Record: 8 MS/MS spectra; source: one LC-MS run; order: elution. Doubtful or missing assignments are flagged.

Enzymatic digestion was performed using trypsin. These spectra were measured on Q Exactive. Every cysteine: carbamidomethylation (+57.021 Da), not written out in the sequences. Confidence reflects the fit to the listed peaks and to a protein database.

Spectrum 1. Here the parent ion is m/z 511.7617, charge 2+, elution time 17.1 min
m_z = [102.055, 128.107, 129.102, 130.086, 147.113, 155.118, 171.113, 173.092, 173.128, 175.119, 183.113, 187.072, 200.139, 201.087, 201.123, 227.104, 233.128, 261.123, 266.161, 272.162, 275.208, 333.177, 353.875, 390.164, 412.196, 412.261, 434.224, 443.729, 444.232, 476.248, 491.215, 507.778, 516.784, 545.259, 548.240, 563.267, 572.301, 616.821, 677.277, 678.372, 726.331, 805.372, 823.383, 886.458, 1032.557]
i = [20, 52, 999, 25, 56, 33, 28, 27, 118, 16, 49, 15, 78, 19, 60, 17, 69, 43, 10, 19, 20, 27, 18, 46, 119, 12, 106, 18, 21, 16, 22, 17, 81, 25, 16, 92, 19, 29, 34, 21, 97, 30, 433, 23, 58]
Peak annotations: 147.11: y1+ +K | 333.18: y3+ +GE | 434.22: y4+ +T | 563.27: y5+ +E | 726.33: y6+ +Y | 823.38: y7+ +P | 412.20: y7++ | 200.14: b2+ +AK | 129.10: y1-H2O+ | 130.09: y1-NH3+ | 545.26: y5-H2O+ | 805.37: y7-H2O+ | 183.11: b2-NH3+ | 390.16: internal-PYE | 491.22: internal-PYET | 677.28: internal-PYETGE | 102.06: imm(E)
Putative peptide: AKPYETGEK, very high, 99%

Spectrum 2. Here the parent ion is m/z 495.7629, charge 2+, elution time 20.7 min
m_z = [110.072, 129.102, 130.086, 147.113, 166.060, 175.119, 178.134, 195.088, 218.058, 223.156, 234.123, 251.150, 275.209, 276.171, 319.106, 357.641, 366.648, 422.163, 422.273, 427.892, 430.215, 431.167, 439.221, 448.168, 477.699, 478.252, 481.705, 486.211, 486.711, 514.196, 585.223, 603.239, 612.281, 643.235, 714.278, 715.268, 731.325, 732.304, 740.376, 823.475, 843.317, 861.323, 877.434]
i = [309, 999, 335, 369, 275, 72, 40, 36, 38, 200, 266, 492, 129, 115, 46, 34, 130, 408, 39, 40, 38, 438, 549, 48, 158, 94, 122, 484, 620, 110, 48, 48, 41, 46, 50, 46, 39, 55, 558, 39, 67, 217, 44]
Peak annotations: 147.11: y1+ +K | 275.21: y2+ +K | 422.27: y3+ +F | 740.38: y6+ +GCT | 877.43: y7+ +H | 439.22: y7++ | 251.15: b2+ +LH | 129.10: y1-H2O+ | 130.09: y1-NH3+ | 430.22: y7-H2O++ | 223.16: a2+ | 319.11: internal-GCT | 110.07: imm(H)
Putative peptide: LHGCTFKK, high, 85%

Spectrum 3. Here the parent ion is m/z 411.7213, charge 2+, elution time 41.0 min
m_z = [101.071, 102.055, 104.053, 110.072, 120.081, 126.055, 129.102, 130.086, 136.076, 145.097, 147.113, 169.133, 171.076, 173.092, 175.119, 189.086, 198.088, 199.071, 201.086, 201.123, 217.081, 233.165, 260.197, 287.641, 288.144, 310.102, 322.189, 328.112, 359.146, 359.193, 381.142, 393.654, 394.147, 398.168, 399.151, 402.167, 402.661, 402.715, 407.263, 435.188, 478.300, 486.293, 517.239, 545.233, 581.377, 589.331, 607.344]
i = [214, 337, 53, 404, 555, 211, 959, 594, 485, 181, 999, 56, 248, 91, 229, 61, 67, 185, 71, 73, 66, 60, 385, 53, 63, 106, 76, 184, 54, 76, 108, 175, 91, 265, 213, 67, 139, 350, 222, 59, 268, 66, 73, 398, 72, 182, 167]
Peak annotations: none
Putative peptide: no peptide assigned

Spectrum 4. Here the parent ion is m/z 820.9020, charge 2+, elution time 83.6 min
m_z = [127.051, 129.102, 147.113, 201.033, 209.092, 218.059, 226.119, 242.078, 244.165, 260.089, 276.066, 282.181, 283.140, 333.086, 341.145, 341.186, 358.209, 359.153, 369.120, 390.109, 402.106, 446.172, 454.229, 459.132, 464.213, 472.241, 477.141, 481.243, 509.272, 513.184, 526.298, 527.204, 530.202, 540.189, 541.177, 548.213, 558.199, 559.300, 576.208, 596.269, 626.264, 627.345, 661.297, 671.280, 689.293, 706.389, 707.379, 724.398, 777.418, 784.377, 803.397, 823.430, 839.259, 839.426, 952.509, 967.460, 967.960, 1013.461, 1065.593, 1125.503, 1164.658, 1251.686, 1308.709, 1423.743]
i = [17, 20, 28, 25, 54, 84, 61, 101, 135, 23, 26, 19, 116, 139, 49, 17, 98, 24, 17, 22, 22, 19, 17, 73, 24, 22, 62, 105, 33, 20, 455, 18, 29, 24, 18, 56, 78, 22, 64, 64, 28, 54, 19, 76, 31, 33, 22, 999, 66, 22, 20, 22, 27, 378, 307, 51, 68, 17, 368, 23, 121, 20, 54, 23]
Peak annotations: none
Putative peptide: no reliable match

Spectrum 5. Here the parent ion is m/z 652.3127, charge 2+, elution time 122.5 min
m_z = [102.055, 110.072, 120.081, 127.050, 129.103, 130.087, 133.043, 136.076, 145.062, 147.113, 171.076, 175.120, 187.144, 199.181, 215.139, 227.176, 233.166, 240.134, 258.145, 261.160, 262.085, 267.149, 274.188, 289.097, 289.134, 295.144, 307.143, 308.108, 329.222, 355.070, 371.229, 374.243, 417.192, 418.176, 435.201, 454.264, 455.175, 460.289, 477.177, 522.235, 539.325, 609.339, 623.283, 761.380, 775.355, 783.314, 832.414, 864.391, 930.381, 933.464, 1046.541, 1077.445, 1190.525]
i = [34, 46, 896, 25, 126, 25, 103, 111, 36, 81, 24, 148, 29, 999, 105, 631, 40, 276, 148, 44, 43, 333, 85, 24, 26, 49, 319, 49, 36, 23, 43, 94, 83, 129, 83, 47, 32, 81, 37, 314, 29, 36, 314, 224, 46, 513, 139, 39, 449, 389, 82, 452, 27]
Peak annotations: none
Putative peptide: none found

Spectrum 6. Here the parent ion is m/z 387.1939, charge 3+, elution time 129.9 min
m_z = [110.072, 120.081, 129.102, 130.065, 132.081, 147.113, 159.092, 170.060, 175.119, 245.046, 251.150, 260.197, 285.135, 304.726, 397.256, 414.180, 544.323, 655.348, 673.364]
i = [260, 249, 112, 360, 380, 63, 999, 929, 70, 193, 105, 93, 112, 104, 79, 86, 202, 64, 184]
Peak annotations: none
Putative peptide: unknown

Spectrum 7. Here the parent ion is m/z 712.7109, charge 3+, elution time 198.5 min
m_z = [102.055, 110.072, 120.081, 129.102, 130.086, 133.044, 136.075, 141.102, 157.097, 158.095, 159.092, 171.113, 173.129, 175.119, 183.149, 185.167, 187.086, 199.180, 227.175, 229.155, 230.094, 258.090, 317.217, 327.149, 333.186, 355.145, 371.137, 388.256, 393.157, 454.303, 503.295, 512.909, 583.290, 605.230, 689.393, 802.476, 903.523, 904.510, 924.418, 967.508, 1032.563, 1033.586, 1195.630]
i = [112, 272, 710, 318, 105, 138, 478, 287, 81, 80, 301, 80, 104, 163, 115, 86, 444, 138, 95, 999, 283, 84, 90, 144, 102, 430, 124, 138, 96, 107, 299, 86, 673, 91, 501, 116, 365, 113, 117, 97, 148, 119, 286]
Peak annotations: none
Putative peptide: not identified

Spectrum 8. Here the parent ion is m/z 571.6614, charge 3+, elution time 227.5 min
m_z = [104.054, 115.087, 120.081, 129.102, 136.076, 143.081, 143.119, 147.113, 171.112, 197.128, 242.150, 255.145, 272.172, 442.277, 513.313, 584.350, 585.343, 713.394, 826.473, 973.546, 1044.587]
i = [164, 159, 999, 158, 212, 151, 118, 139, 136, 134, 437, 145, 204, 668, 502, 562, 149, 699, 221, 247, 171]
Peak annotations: none
Putative peptide: no peptide assigned